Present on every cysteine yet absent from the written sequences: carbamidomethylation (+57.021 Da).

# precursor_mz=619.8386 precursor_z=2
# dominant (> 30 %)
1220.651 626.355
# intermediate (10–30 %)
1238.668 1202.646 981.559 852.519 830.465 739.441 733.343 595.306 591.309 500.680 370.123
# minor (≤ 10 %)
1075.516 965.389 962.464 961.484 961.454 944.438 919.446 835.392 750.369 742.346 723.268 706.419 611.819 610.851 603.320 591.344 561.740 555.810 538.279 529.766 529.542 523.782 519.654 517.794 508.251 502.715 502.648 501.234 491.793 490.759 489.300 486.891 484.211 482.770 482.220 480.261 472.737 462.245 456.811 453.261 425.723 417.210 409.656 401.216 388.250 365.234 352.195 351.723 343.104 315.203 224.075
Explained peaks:
- LHT internal, 352.20
- b3-NH3+, 370.12
- y3+, 388.25
- b7-H2O++, 417.21
- b4-H2O+, 482.22
- y8-NH3++, 482.77
- y4+, 489.30
- y9++, 555.81
- b5-H2O+, 595.31
- y5+, 626.36
- b6-NH3+, 733.34
- y6+, 739.44
- b6+, 750.37
- y7+, 852.52
- b8-H2O+, 961.45
- b8-H2O+ M+1, 962.46
- y8+, 981.56
- b9-NH3+, 1075.52
Best hit: QEELLHTQLK (prob. 0.99)
PTMs: none
Molecular formula: C54H91N15O18
Monoisotopic mass: 1237.6667 Da
Share of listed intensity explained: 39%
Bond coverage: 7 of 9
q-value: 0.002
Organism: Bos taurus
Observed mass: 1237.663 Da
Order taken from the database: Q8-K10

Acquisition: The sample was obtained from Bos taurus. Conditions of this sample: strain: Holstein (donor dams); material: pooled embryos; setting: developed in vivo; time: 8-12 cell stage. Digestion: trypsin. Mass spectrometer: timsTOF Pro.